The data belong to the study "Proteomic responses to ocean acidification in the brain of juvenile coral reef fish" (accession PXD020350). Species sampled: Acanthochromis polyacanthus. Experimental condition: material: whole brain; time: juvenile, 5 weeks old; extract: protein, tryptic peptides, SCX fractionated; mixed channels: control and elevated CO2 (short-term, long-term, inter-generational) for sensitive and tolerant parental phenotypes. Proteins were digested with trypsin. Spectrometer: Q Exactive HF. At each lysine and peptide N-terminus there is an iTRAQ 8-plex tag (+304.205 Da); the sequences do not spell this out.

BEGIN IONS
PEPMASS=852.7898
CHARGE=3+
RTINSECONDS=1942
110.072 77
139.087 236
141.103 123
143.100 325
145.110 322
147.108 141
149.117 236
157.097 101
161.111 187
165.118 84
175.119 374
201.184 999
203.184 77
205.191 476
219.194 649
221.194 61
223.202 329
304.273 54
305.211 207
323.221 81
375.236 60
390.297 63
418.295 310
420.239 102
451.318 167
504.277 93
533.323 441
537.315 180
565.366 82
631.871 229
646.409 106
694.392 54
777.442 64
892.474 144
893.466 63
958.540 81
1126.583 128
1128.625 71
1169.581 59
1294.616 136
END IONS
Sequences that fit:
* LDLMDEGTDARDILENK | highly likely
Modified residues: only the fixed ones
Formula: C94[13C]14H182N28[15N]2O38S
Precursor mass error: +4.4 ppm
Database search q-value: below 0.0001
Precursor neutral mass: 2555.348 Da
Order not shown by the fragments: E6-D9, A10-L14
Labelled peaks: 451.318: y1 | 565.366: y2 | 694.392: y3 | 631.871: y8^2+ | 418.295: b1 | 533.323: b2 | 646.409: b3 | 777.442: b4 | 892.474: b5 | 1294.616: b9 | 390.297: a1 | 305.211: tag ion